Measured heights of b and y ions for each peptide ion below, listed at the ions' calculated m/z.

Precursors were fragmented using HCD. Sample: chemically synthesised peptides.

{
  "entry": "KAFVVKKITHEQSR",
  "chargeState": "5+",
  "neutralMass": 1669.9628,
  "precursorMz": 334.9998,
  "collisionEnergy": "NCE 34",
  "mz": [998.538,870.443,757.359,662.888,656.311,613.354,563.820,519.252,499.773,446.276,442.261,435.725,409.239,390.210,379.183,376.216,347.208,328.659,262.151,200.139,175.119],
  "i": [10,45,82,3,46,9,36,100,72,8,9,25,12,59,57,15,43,71,73,20,66],
  "ann": ["y8","y7","y6","y11^2","y5","y10^2","y9^2","y4","y8^2","b4","y11^3","y7^2","y10^3","y3","y6^2","y9^3","b3","y5^2","y2","b2","y1"]
}

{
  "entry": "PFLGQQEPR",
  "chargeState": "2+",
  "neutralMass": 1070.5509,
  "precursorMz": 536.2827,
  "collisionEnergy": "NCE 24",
  "mz": [974.505,827.437,800.394,714.353,657.331,543.293,529.273,487.756,414.222,401.214,358.213,272.172,245.128,175.119],
  "i": [22,100,19,75,12,6,11,17,5,8,24,39,61,7],
  "ann": ["y8","y7","b7","y6","y5","b5","y4","y8^2","y7^2","y3","b3","y2","b2","y1"]
}

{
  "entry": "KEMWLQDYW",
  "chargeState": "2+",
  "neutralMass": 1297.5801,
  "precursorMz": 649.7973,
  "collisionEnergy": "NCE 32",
  "mz": [1094.498,931.434,816.407,688.349,611.246,575.265,389.185,368.160,258.145,205.097],
  "i": [21,70,19,33,4,27,20,29,11,100],
  "ann": ["b8","b7","b6","b5","y4","b4","b3","y2","b2","y1"]
}

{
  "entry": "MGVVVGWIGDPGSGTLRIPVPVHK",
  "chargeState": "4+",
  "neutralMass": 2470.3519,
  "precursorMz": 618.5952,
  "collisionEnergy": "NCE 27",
  "mz": [1014.508,899.481,898.480,871.999,842.459,815.457,786.946,775.756,729.433,729.375,695.725,680.907,676.414,652.396,608.880,581.669,543.974,543.296,524.967,486.624,486.274,480.293,387.206,288.138,284.172,189.069,147.113],
  "i": [3,2,3,12,4,75,14,1,100,25,2,12,3,4,4,5,2,10,5,53,6,6,11,10,4,5,6],
  "ann": ["b10","b9","b18^2","y17^2","b8","y16^2","y15^2","b23^3","y14^2","b7","y20^3","y13^2","y6","y12^2","y11^2","y17^3","y16^3","b6","y15^3","y14^3","b5","y4","b4","b3","y2","b2","y1"]
}

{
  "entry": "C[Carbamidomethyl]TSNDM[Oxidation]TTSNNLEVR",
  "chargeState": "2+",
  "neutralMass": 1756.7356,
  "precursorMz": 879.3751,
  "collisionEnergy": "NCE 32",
  "mz": [1496.665,1409.633,1295.590,1180.563,1033.527,932.480,831.432,744.400,725.223,630.357,578.188,516.314,463.161,403.230,349.118,274.187,262.086,175.119],
  "i": [21,16,28,29,100,99,100,34,2,29,17,25,7,44,13,60,47,34],
  "ann": ["y13","y12","y11","y10","y9","y8","y7","y6","b6","y5","b5","y4","b4","y3","b3","y2","b2","y1"]
}

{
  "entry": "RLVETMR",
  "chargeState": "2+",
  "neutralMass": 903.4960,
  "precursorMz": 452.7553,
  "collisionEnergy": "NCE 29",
  "mz": [748.402,730.392,635.318,599.351,536.250,498.303,407.207,369.261,306.159,270.192,175.119],
  "i": [94,54,39,49,12,49,39,9,8,4,100],
  "ann": ["y6","b6","y5","b5","y4","b4","y3","b3","y2","b2","y1"]
}